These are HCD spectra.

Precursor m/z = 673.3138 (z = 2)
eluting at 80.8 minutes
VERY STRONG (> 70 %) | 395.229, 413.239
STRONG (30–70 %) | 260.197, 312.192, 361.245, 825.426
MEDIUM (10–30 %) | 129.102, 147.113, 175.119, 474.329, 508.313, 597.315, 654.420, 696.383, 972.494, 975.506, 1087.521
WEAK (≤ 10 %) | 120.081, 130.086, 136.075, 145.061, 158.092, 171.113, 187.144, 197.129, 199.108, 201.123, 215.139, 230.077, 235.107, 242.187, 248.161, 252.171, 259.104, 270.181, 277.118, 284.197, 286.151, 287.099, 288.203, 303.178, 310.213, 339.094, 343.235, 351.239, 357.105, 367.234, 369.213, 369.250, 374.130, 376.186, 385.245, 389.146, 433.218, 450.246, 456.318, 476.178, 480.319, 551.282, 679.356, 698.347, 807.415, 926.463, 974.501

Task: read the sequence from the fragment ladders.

Neutral precursor mass: 1344.613 Da, from m/z 673.3138 at charge 2+.

y ions in order from the C-terminus, measured from water plus a proton (19.018):
y1 175.119: +156.101 = R
y2 303.178: +128.059 = Q
y3 450.246: +147.068 = F
y4 597.315: +147.069 = F
y5 696.383: +99.068 = V
y6 825.426: +129.043 = E
y7 972.494: +147.068 = F
y8 1087.521: +115.027 = D
Gap from the last y ion to MH+: 258.10 = perhaps E + E

b ions read from the N-terminal end; the starting point is a proton (1.007):
b2 145.061: +144.054 = possibly G + S (order not shown)
b3 259.104: +114.043 = N
b4 374.130: +115.026 = D

Putting the steps together: {144.054}NDFEVFFQR. This is not a full sequence.

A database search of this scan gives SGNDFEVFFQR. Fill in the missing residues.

144.054 = SG (calculated 144.053)
Total: 1344.610 Da calculated, 1344.613 Da from the precursor.

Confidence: high, 99%
Ions assigned: imm(F) = 120.081 | b(2) = 145.061 | y(1)-NH3 = 158.092 | y(1) = 175.119 | b(3) = 259.104 | y(2)-NH3 = 286.151 | internal GND = 287.099 | y(2) = 303.178 | b(4)-NH3 = 357.105 | b(4) = 374.130 | internal FEV = 376.186 | y(3)-NH3 = 433.218 | y(3) = 450.246 | y(4) = 597.315 | y(5)-NH3 = 679.356 | y(5) = 696.383 | y(6)-H2O = 807.415 | y(6) = 825.426 | y(7) = 972.494 | y(8) = 1087.521